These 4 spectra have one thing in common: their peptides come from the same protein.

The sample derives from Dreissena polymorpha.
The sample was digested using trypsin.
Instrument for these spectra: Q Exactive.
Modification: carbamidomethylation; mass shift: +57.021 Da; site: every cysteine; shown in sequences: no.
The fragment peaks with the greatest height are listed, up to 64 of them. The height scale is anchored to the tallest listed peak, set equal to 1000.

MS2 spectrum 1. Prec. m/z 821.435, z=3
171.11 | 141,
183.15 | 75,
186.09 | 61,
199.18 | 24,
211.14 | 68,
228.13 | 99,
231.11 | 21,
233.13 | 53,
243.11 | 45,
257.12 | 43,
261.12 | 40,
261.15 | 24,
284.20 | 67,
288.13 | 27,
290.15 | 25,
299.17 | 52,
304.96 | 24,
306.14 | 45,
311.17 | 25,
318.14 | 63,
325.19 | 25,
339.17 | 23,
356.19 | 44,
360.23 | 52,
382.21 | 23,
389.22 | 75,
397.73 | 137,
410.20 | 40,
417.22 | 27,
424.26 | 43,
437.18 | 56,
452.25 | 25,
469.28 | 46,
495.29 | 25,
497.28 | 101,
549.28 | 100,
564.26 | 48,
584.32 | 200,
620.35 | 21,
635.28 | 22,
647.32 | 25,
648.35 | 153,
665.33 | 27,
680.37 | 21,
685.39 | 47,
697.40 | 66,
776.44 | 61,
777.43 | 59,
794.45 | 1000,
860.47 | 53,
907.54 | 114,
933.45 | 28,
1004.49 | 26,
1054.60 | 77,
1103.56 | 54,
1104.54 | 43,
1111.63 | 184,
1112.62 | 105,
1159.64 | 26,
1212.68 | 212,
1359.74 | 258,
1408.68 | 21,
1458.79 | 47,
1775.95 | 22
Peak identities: 171.11 -> b2, 183.15 -> internal IP-CO, 186.09 -> internal NA, 211.14 -> internal IP, 228.13 -> internal LN, 233.13 -> internal PY-CO, 257.12 -> internal NAA, 261.12 -> internal PY, 284.20 -> b3, 288.13 -> internal FTG-H2O, 299.17 -> internal LNA, 306.14 -> internal FTG, 318.14 -> internal GPY, 360.23 -> y3, 389.22 -> y7-NH3^2, 397.73 -> y7^2, 452.25 -> b5-NH3, 469.28 -> b5, 497.28 -> y4, 549.28 -> internal PLSHN, 584.32 -> y5, 648.35 -> internal PLSHNV, 665.33 -> internal PYVFTG, 680.37 -> y12^2, 697.40 -> y6, 776.44 -> y7-H2O, 777.43 -> y7-NH3, 794.45 -> y7, 907.54 -> y8, 1004.49 -> b10, 1054.60 -> y9, 1103.56 -> b11, 1111.63 -> y10, 1212.68 -> y11, 1359.74 -> y12, 1408.68 -> b14, 1458.79 -> y13, 1775.95 -> y16
Best candidate: GILNAAM(ox)GPYVFTGFIPLSHNVK
Estimated confidence: firm

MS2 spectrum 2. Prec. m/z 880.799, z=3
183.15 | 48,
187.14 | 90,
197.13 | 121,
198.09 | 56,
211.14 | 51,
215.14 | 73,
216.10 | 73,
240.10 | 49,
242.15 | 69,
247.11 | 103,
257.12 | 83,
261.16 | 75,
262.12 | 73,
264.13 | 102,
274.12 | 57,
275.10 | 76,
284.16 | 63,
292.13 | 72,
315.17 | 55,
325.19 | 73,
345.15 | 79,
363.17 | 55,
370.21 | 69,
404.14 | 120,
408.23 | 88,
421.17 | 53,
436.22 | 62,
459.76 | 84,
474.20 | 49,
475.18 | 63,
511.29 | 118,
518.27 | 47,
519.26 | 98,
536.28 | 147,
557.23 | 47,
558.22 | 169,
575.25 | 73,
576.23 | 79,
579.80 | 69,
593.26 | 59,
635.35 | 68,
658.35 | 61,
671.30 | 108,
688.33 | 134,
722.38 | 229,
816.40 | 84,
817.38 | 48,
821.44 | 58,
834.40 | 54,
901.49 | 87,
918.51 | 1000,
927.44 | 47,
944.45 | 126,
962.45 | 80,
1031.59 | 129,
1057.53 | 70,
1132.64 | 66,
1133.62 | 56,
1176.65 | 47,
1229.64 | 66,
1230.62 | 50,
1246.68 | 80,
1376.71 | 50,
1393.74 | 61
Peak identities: 183.15 -> internal LP-CO, 187.14 -> internal TI-CO, 197.13 -> internal PV, 198.09 -> internal NT-H2O, 211.14 -> internal LP, 215.14 -> internal TI, 216.10 -> internal NT, 242.15 -> internal IQ, 257.12 -> internal QQ, 261.16 -> y2, 262.12 -> internal FN, 264.13 -> a2, 274.12 -> b2-H2O, 275.10 -> b2-NH3, 284.16 -> internal PVS, 292.13 -> b2, 315.17 -> internal SVQ, 345.15 -> internal FNT-H2O, 363.17 -> internal FNT, 370.21 -> internal IQQ, 404.14 -> b3-NH3, 408.23 -> y3, 421.17 -> b3, 459.76 -> y8^2, 474.20 -> b4-H2O, 475.18 -> b4-NH3, 511.29 -> internal PVSVQ, 519.26 -> y4-NH3, 536.28 -> y4, 575.25 -> b5-H2O, 576.23 -> b5-NH3, 593.26 -> b5, 635.35 -> y5, 658.35 -> internal PVSVQF, 688.33 -> b6-H2O, 722.38 -> y6, 816.40 -> b7-H2O, 817.38 -> b7-NH3, 821.44 -> y7, 834.40 -> b7, 901.49 -> y8-NH3, 918.51 -> y8, 944.45 -> b8-H2O, 962.45 -> b8, 1031.59 -> y9, 1057.53 -> b9-H2O, 1132.64 -> y10, 1229.64 -> y11-NH3, 1230.62 -> b11-NH3, 1246.68 -> y11, 1393.74 -> y12
Best candidate: QYEATIQQITAFNTLPVSVQFNK
Estimated confidence: good

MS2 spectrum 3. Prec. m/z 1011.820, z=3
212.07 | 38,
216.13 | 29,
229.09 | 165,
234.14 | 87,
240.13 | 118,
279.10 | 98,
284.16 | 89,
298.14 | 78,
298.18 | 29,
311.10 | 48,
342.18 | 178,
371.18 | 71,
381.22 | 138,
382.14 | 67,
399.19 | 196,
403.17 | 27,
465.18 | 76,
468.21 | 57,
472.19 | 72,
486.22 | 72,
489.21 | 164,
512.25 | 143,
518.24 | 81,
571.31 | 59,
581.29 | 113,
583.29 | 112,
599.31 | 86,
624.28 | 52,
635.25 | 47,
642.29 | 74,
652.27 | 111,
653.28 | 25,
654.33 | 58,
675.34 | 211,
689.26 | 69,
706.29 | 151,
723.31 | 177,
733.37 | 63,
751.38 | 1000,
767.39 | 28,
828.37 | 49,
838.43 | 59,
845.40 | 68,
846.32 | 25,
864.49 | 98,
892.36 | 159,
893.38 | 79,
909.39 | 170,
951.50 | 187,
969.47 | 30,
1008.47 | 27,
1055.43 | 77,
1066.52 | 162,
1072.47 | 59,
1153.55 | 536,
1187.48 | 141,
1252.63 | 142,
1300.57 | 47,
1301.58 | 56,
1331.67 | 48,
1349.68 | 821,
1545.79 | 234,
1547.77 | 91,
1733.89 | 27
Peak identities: 212.07 -> b2-NH3, 216.13 -> y2-H2O, 229.09 -> b2, 234.14 -> y2, 240.13 -> internal PAA, 279.10 -> internal YD, 284.16 -> internal PVS, 298.18 -> internal TPV, 311.10 -> internal M(ox)Y, 342.18 -> b3, 371.18 -> internal PAAM, 381.22 -> y3, 382.14 -> internal M(ox)YA, 399.19 -> internal PVSD, 465.18 -> internal WYD, 472.19 -> b4-NH3, 486.22 -> internal PVSDS, 489.21 -> b4, 512.25 -> y4, 518.24 -> internal PAAMF, 583.29 -> y5, 599.31 -> internal PVSDSL, 624.28 -> a5, 635.25 -> b5-NH3, 652.27 -> b5, 654.33 -> y6, 675.34 -> y13^2, 706.29 -> b6-NH3, 723.31 -> b6, 733.37 -> y7-H2O, 751.38 -> y7, 845.40 -> b7-CH4SO, 892.36 -> b7-NH3, 909.39 -> b7, 951.50 -> y9, 1055.43 -> b8-NH3, 1066.52 -> y10, 1072.47 -> b8, 1153.55 -> y11, 1187.48 -> b9, 1252.63 -> y12, 1300.57 -> b10, 1331.67 -> y13-H2O, 1349.68 -> y13, 1545.79 -> y15, 1733.89 -> y17
Best candidate: NNLM(ox)YAWYDLSTPVPVSDSLPAAMFSK
Estimated confidence: firm

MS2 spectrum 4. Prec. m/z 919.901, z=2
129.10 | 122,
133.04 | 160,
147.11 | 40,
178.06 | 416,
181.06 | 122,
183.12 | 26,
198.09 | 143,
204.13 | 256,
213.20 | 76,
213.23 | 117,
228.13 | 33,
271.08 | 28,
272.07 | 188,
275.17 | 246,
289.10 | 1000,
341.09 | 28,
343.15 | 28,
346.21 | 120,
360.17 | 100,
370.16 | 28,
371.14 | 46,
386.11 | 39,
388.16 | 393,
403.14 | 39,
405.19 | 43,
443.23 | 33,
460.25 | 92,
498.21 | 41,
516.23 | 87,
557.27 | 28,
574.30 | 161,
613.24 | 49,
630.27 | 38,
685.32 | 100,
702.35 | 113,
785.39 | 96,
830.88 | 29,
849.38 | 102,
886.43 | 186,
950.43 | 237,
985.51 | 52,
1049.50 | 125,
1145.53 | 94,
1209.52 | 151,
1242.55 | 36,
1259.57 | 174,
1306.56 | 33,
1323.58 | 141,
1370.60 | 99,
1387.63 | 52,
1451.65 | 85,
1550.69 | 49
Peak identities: 129.10 -> y1-H2O, 133.04 -> a1, 147.11 -> y1, 204.13 -> y2, 228.13 -> internal QV, 271.08 -> b2-H2O, 272.07 -> b2-NH3, 275.17 -> y3, 289.10 -> b2, 346.21 -> y4, 360.17 -> a3, 370.16 -> b3-H2O, 371.14 -> b3-NH3, 388.16 -> b3, 403.14 -> internal QNC, 443.23 -> y5-NH3, 460.25 -> y5, 498.21 -> b4-H2O, 516.23 -> b4, 557.27 -> y6-NH3, 574.30 -> y6, 613.24 -> b5-NH3, 630.27 -> b5, 685.32 -> y7-NH3, 702.35 -> y7, 785.39 -> y8-CH4SO, 830.88 -> y15-H2O^2, 849.38 -> y8, 886.43 -> y9-CH4SO, 950.43 -> y9, 985.51 -> y10-CH4SO, 1049.50 -> y10, 1145.53 -> y11-CH4SO, 1209.52 -> y11, 1306.56 -> y12-NH3, 1323.58 -> y12, 1387.63 -> y13-CH4SO, 1451.65 -> y13, 1550.69 -> y14
Best candidate: CQVQNCVTM(ox)QNNAAGK
Estimated confidence: firm

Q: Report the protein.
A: Sushi domain-containing protein (DPMN_100300, A0A9D4LH93).

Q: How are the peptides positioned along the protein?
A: CQVQNCVTMQNNAAGK (305-320), QYEATIQQITAFNTLPVSVQFNK (383-405), GILNAAMGPYVFTGFIPLSHNVK (411-433), NNLMYAWYDLSTPVPVSDSLPAAMFSK (478-504).

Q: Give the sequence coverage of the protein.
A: Residues covered: 89; residues in the protein: 611; coverage: 15%.